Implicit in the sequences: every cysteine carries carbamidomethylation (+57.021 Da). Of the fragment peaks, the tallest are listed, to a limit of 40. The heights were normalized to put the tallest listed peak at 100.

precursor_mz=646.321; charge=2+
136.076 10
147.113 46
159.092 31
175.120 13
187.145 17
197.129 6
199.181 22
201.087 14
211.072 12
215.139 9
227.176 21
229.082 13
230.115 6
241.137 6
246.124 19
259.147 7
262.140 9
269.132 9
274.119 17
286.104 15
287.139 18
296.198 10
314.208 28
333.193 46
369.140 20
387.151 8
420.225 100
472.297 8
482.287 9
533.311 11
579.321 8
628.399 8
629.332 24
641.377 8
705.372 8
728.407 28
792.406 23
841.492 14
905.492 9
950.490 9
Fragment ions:
y1 +R: 175.12
y6: 705.37
y7 +S: 792.41
y8 +I: 905.49
b2 +(+42.01)-DA: 229.08
b3 +G: 286.10
b4 +T: 387.15
y6-CH4SO: 641.38
y7-CH4SO: 728.41
y8-CH4SO: 841.49
b2-H2O: 211.07
b4-H2O: 369.14
a2: 201.09
Peptide: (+42.01)-DAGTISGLNVM(+15.99)R (80%)
Observed mass: 1290.627 Da

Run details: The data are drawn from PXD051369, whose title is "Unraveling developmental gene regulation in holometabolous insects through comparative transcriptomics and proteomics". The sample was prepared from Bombyx mori. The sample: material: whole animal; time: pupa, day 3 post-pupation; stage: pupa. Digestion: trypsin. The instrument in this experiment was Orbitrap Exploris 480; ions were fragmented by HCD.